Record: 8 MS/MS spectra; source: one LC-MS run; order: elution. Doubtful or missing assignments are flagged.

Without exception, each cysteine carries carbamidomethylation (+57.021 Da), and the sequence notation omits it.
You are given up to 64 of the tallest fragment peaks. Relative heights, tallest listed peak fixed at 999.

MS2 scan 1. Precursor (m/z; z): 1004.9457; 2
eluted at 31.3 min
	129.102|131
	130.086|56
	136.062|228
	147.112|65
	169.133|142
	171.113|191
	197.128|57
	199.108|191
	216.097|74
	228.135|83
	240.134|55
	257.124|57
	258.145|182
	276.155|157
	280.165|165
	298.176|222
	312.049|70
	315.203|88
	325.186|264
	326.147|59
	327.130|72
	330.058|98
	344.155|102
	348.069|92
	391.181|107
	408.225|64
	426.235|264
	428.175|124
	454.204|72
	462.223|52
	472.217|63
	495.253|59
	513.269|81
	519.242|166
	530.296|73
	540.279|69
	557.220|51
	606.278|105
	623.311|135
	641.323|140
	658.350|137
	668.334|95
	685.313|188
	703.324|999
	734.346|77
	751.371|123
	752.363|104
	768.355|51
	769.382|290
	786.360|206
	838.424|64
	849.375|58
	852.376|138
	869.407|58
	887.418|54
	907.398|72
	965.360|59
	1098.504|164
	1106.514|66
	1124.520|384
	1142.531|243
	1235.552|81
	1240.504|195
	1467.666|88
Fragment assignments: y1 +K at 147.11, y2 +E at 276.16, y3 +D at 391.18, y4 +A at 462.22, y5 +G at 519.24, y6 +S at 606.28, y7 +P at 703.32, y12 at 1240.50, b2 +TP at 199.11, b3 +V at 298.18, b4 +Q at 426.24, b5 +S at 513.27, b6 +Q at 641.32, b7 +Q at 769.38, y1-H2O at 129.10, y1-NH3 at 130.09, y2-H2O at 258.15, y7-H2O at 685.31, y8-H3PO4 at 786.36, y9-H3PO4 at 887.42, y12-H3PO4 at 1142.53, b3-H2O at 280.17, b4-H2O at 408.23, b5-H2O at 495.25, b6-H2O at 623.31, b7-H2O at 751.37, b7-NH3 at 752.36, a2 at 171.11, internal-PV-CO at 169.13, internal-PV at 197.13, internal-QS at 216.10, internal-VQ at 228.14, internal-QQ at 257.12, internal-PVQ at 325.19, internal-QSQ-H2O at 326.15, internal-QSQ at 344.16, internal-PSGAD at 428.18, internal-QSQQ at 472.22, internal-PVQSQ at 540.28, internal-PSGADE at 557.22, internal-PVQSQQ at 668.33
Match: TPVQSQQPSATT(ph)PSGADEK
Estimated confidence: 0.95
Modifications: phosphorylation on T12 | Source protein: 26S proteasome non-ATPase regulatory subunit 2 (Psmd2, Q8VDM4) | Measured neutral mass: 2007.877 Da

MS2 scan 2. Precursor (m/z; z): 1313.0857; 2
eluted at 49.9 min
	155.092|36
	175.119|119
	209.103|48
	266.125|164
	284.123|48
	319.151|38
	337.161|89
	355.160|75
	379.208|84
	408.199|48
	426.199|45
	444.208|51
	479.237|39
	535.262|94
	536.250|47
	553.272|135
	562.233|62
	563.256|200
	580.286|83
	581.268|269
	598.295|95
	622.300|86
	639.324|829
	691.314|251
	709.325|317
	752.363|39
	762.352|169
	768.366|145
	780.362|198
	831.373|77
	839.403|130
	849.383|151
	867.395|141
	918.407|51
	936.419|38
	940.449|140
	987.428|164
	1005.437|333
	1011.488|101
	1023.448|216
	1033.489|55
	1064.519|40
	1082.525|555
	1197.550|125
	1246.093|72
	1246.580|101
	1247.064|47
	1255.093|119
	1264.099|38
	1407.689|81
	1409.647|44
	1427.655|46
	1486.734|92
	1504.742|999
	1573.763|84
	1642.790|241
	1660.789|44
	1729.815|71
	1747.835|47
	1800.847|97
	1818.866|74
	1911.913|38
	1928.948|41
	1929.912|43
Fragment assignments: y1 +R at 175.12, y3 +GF at 379.21, y5 +PY at 639.32, y6 +E at 768.37, y7 +A at 839.40, y8 +T at 940.45, y9 +A at 1011.49, y10 +A at 1082.53, y11 +D at 1197.55, y13 +PI at 1407.69, y14 +P at 1504.74, b5 at 444.21, b6 +H at 581.27, b7 +Q at 709.33, b8 +A at 780.36, b9 +S at 867.40, y5-NH3 at 622.30, y10-H2O at 1064.52, y14-H2O at 1486.73, y15-H3PO4 at 1573.76, y16-H3PO4 at 1660.79, y17-H3PO4 at 1747.84, y18-H3PO4 at 1818.87, b3-H2O at 284.12, b4-H2O at 355.16, b5-H2O at 426.20, b6-H2O at 563.26, b7-H2O at 691.31, b8-H2O at 762.35, b9-H2O at 849.38, b10-H2O at 936.42, b11-H3PO4 at 1023.45, a6 at 553.27, a8 at 752.36, prec-H3PO4++ at 1264.10, internal-AH at 209.10, internal-HQ at 266.13, internal-AHQ at 337.16, internal-AAHQ at 408.20
Match: ETAAAHQASSS(ph)PPIDAATAEPYGFR
Estimated confidence: 0.95
Modifications: phosphorylation on S11 | Source protein: Microtubule-associated protein 1B (Map1b, P14873) | Measured neutral mass: 2624.157 Da

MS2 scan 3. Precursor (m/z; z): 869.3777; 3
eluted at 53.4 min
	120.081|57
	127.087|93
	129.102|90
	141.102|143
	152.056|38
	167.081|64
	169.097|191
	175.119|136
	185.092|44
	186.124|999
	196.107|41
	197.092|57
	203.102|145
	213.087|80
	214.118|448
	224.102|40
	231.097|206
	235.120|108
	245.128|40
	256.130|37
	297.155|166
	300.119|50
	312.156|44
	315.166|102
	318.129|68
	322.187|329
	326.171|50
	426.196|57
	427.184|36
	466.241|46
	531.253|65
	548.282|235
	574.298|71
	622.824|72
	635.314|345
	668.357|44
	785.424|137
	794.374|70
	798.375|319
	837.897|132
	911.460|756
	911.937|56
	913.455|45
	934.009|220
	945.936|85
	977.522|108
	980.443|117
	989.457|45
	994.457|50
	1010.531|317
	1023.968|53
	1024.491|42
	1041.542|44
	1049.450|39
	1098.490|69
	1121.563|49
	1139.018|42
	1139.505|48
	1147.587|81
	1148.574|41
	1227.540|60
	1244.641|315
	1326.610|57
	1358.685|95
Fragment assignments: y1 +R at 175.12, y2 +F at 322.19, y4 +PE at 548.28, y5 +S at 635.31, y6 +Y at 798.38, y7 +L at 911.46, y8 +V at 1010.53, y9 +H at 1147.59, y9++ at 574.30, y10 +P at 1244.64, y10++ at 622.82, y11 +N at 1358.69, y14++ +GGD at 794.37, y15++ +S at 837.90, b2 +NV at 214.12, b3 +T at 315.17, y4-NH3 at 531.25, y17-H3PO4++ at 945.94, y18-H3PO4++ at 989.46, b2-H2O at 196.11, b2-NH3 at 197.09, b3-H2O at 297.16, b4-H2O at 426.20, b4-NH3 at 427.18, a2 at 186.12, internal-SP-H2O at 167.08, internal-SP at 185.09, internal-TE-CO at 203.10, internal-TE-H2O at 213.09, internal-TE at 231.10, internal-PH at 235.12, internal-TES-H2O at 300.12, internal-TES at 318.13, F immonium at 120.08
Match: NVTESSS(ph)FSGGDNPHVLYSPEFR
Estimated confidence: 0.80
Alternative assignments: NVTESS(ph)SFSGGDNPHVLYSPEFR (0.15)
Positional isomers that this scan does not fully resolve.
Source protein: Myelin-associated glycoprotein (Mag, P20917) | Measured neutral mass: 2605.111 Da

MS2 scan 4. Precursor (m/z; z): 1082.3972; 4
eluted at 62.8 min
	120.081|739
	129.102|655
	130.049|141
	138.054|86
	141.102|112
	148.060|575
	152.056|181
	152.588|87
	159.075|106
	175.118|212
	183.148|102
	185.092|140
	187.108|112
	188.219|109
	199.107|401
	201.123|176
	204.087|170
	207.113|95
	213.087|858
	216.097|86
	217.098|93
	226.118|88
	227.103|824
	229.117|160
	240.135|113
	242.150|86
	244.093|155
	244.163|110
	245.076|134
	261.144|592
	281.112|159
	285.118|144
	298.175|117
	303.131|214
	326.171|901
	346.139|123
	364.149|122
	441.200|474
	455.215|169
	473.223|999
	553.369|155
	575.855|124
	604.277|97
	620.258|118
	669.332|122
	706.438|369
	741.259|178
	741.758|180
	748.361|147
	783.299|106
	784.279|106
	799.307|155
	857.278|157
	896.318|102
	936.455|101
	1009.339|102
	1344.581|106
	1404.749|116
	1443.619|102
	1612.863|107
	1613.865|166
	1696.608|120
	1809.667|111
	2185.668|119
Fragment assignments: y1 +E at 148.06, y2 +L at 261.14, y4 +PD at 473.22, y5 +M(ox) at 620.26, y6 +K at 748.36, b3 +FSE at 364.15, b6 +MMD at 741.26, b8 +HM at 1009.34, b13++ at 741.76, b15 +VD at 1696.61, b16 +L at 1809.67, y1-H2O at 130.05, y4-H2O at 455.22, b2-H2O at 217.10, b3-H2O at 346.14, a2 at 207.11, internal-DGA at 244.09, internal-DLP at 326.17, internal-PEVD at 441.20, F immonium at 120.08
Match: FSEMMDHMGGDEDVDLPEVDGADDDSQDS(ph)DDEKM(ox)PDLE
Estimated confidence: 0.60
Alternative assignments: FSEMMDHMGGDEDVDLPEVDGADDDS(ph)QDSDDEKM(ox)PDLE (0.25)
Positional isomers that this scan does not fully resolve.
Source protein: Prostaglandin E synthase 3 (Ptges3, Q9R0Q7) | Measured neutral mass: 4325.560 Da

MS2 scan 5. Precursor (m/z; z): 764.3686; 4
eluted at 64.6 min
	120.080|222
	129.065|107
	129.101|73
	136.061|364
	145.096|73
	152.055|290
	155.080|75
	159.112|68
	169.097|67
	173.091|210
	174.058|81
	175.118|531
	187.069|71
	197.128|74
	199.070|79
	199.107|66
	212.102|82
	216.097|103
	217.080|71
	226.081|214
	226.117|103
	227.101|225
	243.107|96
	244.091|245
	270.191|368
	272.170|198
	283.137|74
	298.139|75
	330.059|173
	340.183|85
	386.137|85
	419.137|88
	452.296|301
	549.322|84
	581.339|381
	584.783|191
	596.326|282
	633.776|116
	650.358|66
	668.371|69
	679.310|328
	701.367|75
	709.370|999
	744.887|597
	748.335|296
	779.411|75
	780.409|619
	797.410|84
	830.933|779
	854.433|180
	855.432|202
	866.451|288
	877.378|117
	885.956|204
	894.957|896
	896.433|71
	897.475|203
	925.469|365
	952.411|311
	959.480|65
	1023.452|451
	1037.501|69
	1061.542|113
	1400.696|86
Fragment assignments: y1 +R at 175.12, y4 +AFR at 549.32, y10++ at 596.33, y12++ +PE at 709.37, y13++ +A at 744.89, y14++ +A at 780.41, y15++ +T at 830.93, y16++ +A at 866.45, y17++ +G at 894.96, y18++ +E at 959.48, b2 +RL at 270.19, b5 +S(ph)LE at 679.31, b8 +SEG at 952.41, b9 +A at 1023.45, b11++ +NE at 633.78, y9-NH3 at 1061.54, y12-NH3 at 1400.70, y17-H2O++ at 885.96, b4-H3PO4 at 452.30, b5-H3PO4 at 581.34, b6-H3PO4 at 668.37, b7-H3PO4 at 797.41, b7-H2O at 877.38, b8-H3PO4 at 854.43, b9-H3PO4 at 925.47, b11-H3PO4++ at 584.78, internal-GA at 129.07, internal-AT-CO at 145.10, internal-AT-H2O at 155.08, internal-AP at 169.10, internal-AT at 173.09, internal-EG at 187.07, internal-ES-H2O at 199.07, internal-PE-CO at 199.11, internal-NE-CO at 216.10, internal-ES at 217.08, internal-NE-H2O at 226.08, internal-PE at 227.10, internal-GAN at 243.11, internal-NE at 244.09, internal-APE at 298.14, internal-PEL at 340.18, F immonium at 120.08
Match: RLS(ph)LESEGANEGATAAPELSALEEAFRR
Estimated confidence: 0.99
Modifications: phosphorylation on S3 | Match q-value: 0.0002 | Source protein: Tubulin polymerization-promoting protein (Tppp, Q7TQD2) | Measured neutral mass: 3053.445 Da

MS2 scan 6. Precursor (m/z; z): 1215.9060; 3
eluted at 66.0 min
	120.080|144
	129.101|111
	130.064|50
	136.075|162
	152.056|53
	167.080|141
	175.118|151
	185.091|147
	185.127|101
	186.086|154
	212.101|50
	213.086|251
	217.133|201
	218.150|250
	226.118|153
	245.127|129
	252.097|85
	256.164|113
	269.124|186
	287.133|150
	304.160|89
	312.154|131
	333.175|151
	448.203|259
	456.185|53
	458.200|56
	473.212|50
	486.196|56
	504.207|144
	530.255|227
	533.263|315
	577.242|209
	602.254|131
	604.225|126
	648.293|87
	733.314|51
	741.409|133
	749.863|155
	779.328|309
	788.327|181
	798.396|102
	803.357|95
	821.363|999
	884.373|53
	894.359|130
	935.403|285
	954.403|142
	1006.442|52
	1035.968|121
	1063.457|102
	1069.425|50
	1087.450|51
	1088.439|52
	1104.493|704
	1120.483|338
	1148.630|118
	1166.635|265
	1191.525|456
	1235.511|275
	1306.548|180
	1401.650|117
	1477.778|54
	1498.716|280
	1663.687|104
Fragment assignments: y1 +R at 175.12, y2 +E at 304.16, y4 +TQ at 533.26, y5 +D at 648.29, y6 +M at 779.33, y7 +D at 894.36, y9 +PI at 1104.49, y10 +S at 1191.53, y12 +PL at 1401.65, y13 +P at 1498.72, y13++ at 749.86, b2 +LA at 185.13, b3 +A at 256.16, b7 at 741.41, b11 at 1166.64, b14 +PDV at 1477.78, y2-NH3 at 287.13, y19-H3PO4++ at 1035.97, b11-H2O at 1148.63, internal-VPD at 312.15, internal-PSFGD at 504.21, F immonium at 120.08
Match: LAALKDEPQTVPDVPSFGDS(ph)PPLSPIDMDTQER
Estimated confidence: 0.65
Alternative assignments: LAALKDEPQTVPDVPS(ph)FGDSPPLSPIDMDTQER (0.25)
Positional isomers that this scan does not fully resolve.
Source protein: Transcription factor JunD (Jund, P15066) | Measured neutral mass: 3644.696 Da

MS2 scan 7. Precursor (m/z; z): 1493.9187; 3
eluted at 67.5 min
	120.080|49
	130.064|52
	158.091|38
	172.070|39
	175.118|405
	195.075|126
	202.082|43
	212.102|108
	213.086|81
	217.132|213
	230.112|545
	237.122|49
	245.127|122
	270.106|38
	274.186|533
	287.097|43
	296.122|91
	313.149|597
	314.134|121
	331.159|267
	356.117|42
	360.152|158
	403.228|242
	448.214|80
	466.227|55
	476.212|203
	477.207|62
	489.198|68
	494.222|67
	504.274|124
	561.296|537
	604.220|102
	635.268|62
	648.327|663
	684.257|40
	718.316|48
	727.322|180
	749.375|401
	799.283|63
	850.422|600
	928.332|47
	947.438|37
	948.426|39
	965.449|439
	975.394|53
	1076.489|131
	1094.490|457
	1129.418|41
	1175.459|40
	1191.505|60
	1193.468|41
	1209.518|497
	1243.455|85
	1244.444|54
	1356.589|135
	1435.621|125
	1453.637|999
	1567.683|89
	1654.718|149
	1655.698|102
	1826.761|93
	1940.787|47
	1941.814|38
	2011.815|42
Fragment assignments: y1 +R at 175.12, y2 +V at 274.19, y3 +E at 403.23, y4 +T at 504.27, y5 +G at 561.30, y6 +S at 648.33, y7 +T at 749.38, y8 +T at 850.42, y9 +D at 965.45, y10 +E at 1094.49, y11 +D at 1209.52, y12 +F at 1356.59, y13 +P at 1453.64, y13++ at 727.32, y14 +N at 1567.68, y15 +S at 1654.72, y17 +GD at 1826.76, y18 +N at 1940.79, b2 +TQ at 230.11, b3 +T at 331.16, b4 +Y at 494.22, y1-NH3 at 158.09, y9-H2O at 947.44, y9-NH3 at 948.43, y10-H2O at 1076.49, y11-H2O at 1191.51, y13-H2O at 1435.62, y13-H2O++ at 718.32, b2-H2O at 212.10, b2-NH3 at 213.09, b3-H2O at 313.15, b3-NH3 at 314.13, b4-H2O at 476.21, a4 at 466.23, internal-NG at 172.07, internal-SN at 202.08, internal-PF-CO at 217.13, internal-PF at 245.13, internal-NGD at 287.10, internal-PFD at 360.15, internal-PFDE at 489.20, internal-PFDED at 604.22, internal-PFSSTD at 635.27, F immonium at 120.08
Match: TQTYPTDWS(ph)DDESNNPFSSTDANGDSNPFDEDTTSGTEVR
Estimated confidence: 0.50
Alternative assignments: TQTYPT(ph)DWSDDESNNPFSSTDANGDSNPFDEDTTSGTEVR (0.25); TQTYPTDWSDDES(ph)NNPFSSTDANGDSNPFDEDTTSGTEVR (0.10); TQTYPTDWSDDESNNPFS(ph)STDANGDSNPFDEDTTSGTEVR (0.05)
Positional isomers that this scan does not fully resolve.
Source protein: Protein kinase C and casein kinase substrate in neurons protein 2 (Pacsin2, Q9WVE8) | Measured neutral mass: 4478.734 Da

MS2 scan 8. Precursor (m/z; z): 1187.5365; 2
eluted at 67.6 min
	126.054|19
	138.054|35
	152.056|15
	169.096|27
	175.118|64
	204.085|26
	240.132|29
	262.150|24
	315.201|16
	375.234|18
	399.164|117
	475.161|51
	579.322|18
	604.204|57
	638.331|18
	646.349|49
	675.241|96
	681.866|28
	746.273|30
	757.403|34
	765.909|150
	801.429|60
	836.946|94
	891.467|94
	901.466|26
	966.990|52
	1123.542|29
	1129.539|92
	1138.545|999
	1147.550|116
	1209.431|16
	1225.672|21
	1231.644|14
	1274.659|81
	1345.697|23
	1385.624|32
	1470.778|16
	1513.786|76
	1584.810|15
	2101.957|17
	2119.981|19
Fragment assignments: y1 +R at 175.12, y2 +S at 262.15, y3 +L at 375.23, y5 +GF at 579.32, y8 +PSQ at 891.47, y11++ +PFR at 646.35, y12++ +A at 681.87, y14++ +PA at 765.91, y15++ +A at 801.43, y16++ +A at 836.95, y17++ +E at 901.47, y18++ +M at 966.99, y11-NH3 at 1274.66, y12-NH3 at 1345.70, y14-NH3 at 1513.79, y14-NH3++ at 757.40, y15-NH3 at 1584.81, b4-H3PO4 at 475.16, b5-H3PO4 at 604.20, b6-H3PO4 at 675.24, b7-H3PO4 at 746.27, b13-H3PO4 at 1385.62, b20-H3PO4 at 2101.96, prec-H3PO4++ at 1138.55, internal-AP at 169.10, internal-AAP at 240.13
Match: (pyro)-QYS(ph)MEAAPAAPFRPSQGFLSR
Estimated confidence: 0.99
Modifications: cyclisation to pyroglutamate on the N-terminus and phosphorylation on S3 | Source protein: Ras/Rap GTPase-activating protein SynGAP (Syngap1, F6SEU4) | Measured neutral mass: 2373.058 Da

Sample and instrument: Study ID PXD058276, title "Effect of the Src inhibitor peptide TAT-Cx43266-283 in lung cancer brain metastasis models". The sample material stems from Mus musculus. Peptides were generated by digestion with trypsin. Recorded on Q Exactive.